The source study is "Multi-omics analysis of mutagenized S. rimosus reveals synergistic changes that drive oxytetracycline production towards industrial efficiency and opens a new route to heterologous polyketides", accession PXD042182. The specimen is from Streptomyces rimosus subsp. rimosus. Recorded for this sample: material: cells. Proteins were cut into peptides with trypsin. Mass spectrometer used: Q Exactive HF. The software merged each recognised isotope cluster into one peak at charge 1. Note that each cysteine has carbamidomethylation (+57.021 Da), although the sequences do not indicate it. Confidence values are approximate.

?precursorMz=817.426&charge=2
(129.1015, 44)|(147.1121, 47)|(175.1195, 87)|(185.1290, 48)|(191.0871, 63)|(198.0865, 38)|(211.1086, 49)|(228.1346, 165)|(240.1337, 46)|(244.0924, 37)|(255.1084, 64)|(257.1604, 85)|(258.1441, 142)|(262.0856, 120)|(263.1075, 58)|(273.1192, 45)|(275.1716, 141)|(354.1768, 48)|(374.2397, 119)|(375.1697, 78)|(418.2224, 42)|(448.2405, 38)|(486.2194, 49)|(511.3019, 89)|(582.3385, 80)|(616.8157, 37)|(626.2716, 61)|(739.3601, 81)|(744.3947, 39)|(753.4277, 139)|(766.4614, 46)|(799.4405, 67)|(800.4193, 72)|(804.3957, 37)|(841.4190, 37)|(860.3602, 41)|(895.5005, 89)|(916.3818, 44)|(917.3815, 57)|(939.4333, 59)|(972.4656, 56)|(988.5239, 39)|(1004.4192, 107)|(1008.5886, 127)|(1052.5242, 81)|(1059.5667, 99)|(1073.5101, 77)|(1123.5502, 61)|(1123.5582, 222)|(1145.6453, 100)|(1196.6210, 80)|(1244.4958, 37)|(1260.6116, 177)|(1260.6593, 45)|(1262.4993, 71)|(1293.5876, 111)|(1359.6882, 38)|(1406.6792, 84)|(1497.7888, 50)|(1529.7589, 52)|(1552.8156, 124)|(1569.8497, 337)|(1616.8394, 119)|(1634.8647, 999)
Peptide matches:
#1 M[Oxidation]NLNHLEAIAHVQK (0.99)
Modifications: oxidation on M1
Elemental formula: C70H116N22O21S
Calculated monoisotopic mass: 1632.8406 Da
Intensity explained: 39%
Bonds covered: 12 of 13
Species: Streptomyces rimosus
Precursor neutral mass: 1632.837 Da
Order not fixed by the main ion series: M1-N2
Explained peaks:
(129.1015, 44) <y1-H2O>|(147.1121, 47) <y1>|(175.1195, 87) <unknown>|(185.1290, 48) <unknown>|(191.0871, 63) <unknown>|(198.0865, 38) <b2-CH4SO>|(211.1086, 49) <unknown>|(228.1346, 165) <unknown>|(240.1337, 46) <unknown>|(244.0924, 37) <unknown>|(255.1084, 64) <unknown>|(257.1604, 85) <y2-H2O>|(258.1441, 142) <y2-NH3>|(262.0856, 120) <b2>|(263.1075, 58) <unknown>|(273.1192, 45) <unknown>|(275.1716, 141) <y2>|(354.1768, 48) <unknown>|(374.2397, 119) <y3>|(375.1697, 78) <b3>|(418.2224, 42) <unknown>|(448.2405, 38) <unknown>|(486.2194, 49) <unknown>|(511.3019, 89) <y4>|(582.3385, 80) <y5>|(616.8157, 37) <unknown>|(626.2716, 61) <b5>|(739.3601, 81) <b6>|(744.3947, 39) <unknown>|(753.4277, 139) <unknown>|(766.4614, 46) <y7>|(799.4405, 67) <unknown>|(800.4193, 72) <unknown>|(804.3957, 37) <b7-CH4SO>|(841.4190, 37) <unknown>|(860.3602, 41) <unknown>|(895.5005, 89) <y8>|(916.3818, 44) <unknown>|(917.3815, 57) <unknown>|(939.4333, 59) <b8>|(972.4656, 56) <unknown>|(988.5239, 39) <b9-CH4SO>|(1004.4192, 107) <unknown>|(1008.5886, 127) <y9>|(1052.5242, 81) <b9>|(1059.5667, 99) <b10-CH4SO>|(1073.5101, 77) <unknown>|(1123.5502, 61) <unknown>|(1123.5582, 222) <b10>|(1145.6453, 100) <y10>|(1196.6210, 80) <b11-CH4SO>|(1244.4958, 37) <unknown>|(1260.6116, 177) <b11>|(1260.6593, 45) <unknown>|(1262.4993, 71) <unknown>|(1293.5876, 111) <unknown>|(1359.6882, 38) <b12>|(1406.6792, 84) <unknown>|(1497.7888, 50) <unknown>|(1529.7589, 52) <unknown>|(1552.8156, 124) <unknown>|(1569.8497, 337) <unknown>|(1616.8394, 119) <unknown>|(1634.8647, 999) <unknown>